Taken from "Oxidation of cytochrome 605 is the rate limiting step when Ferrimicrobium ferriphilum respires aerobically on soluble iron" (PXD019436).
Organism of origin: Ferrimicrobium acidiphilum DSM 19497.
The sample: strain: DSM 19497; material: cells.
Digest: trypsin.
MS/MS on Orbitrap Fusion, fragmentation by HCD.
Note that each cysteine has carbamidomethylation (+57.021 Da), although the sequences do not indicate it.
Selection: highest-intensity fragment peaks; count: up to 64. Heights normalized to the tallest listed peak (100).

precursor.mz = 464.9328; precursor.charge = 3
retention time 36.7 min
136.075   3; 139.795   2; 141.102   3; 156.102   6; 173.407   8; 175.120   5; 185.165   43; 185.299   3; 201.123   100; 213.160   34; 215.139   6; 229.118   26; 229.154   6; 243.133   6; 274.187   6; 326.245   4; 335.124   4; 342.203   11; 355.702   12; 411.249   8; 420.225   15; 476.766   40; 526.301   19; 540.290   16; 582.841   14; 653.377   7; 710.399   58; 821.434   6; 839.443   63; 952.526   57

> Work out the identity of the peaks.
y1 +R	175.120
y2 +V	274.187
y3 +H	411.249
y4 +E	540.290
y5 +L	653.377
y6 +G	710.399
y6++	355.702
y7 +E	839.443
y7++	420.225
y8 +L	952.526
y8++	476.766
y9++ +V	526.301
y10++ +I	582.841
b2 +DI	229.118
b3 +I	342.203
y7-H2O	821.434
a2	201.123
int(IV-CO)	185.165
int(IV)	213.160
int(LE-CO)	215.139
int(LE)	243.133
int(IIV)	326.245

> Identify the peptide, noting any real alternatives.
1) DIIVLEGLEHVR - 99%

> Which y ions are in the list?
y1, y2, y3, y4, y5, y6, y7, y8, y9 and y10.

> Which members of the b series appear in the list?
b2 and b3.

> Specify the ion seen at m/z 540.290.
The peak at m/z 540.290 comes from y4, that is, the last 4 residues (EHVR), charge 1+.

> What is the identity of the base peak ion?
The peak at m/z 201.123 is the ion a2, which here means the first 2 residues (DI), charge 1+, minus CO.